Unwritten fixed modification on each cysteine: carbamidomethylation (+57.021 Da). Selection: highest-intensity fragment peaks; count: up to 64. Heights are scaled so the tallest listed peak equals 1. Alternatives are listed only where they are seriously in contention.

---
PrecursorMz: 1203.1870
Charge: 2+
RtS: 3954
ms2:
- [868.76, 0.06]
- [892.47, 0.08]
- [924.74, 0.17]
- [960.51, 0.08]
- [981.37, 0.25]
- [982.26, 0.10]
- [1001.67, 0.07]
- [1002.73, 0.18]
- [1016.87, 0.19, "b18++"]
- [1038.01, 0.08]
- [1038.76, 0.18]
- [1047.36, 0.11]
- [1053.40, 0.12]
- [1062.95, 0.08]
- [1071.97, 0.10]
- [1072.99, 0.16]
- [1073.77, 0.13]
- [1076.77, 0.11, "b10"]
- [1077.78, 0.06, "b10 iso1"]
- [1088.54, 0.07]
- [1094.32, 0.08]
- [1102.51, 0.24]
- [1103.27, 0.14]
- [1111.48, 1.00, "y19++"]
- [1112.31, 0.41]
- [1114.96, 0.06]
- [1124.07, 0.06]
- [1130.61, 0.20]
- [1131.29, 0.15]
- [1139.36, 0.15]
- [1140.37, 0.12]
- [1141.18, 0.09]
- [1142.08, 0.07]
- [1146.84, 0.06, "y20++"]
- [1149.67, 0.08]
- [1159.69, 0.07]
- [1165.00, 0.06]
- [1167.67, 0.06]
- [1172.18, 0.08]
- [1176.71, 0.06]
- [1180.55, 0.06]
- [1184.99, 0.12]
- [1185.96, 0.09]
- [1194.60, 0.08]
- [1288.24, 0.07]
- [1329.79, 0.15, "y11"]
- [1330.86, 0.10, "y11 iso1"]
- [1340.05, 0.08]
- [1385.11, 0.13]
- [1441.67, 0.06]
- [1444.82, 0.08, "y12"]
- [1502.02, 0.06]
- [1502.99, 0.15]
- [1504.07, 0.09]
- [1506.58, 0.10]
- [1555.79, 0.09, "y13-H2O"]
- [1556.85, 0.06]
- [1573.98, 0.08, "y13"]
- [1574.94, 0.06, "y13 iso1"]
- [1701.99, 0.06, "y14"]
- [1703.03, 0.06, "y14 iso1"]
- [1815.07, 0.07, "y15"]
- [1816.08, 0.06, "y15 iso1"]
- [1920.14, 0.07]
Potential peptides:
1. LAPPLVIKEDEIRESVEIINK: 0.99
Elemental formula: C108H185N27O34 | Error: +0.7 ppm | Intensity explained: 29% | Bond coverage: 8 of 20 | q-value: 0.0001 | Measured neutral mass: 2404.359 Da

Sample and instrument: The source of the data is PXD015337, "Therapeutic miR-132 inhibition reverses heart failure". In terms of species, the sample is from Rattus norvegicus. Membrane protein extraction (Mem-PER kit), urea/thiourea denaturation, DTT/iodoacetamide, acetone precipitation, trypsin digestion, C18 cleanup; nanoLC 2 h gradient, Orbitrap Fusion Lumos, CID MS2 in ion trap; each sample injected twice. Digestion enzyme: trypsin. Spectra from Orbitrap Fusion Lumos. Low-resolution MS/MS; allow 0.5 m/z on fragment masses.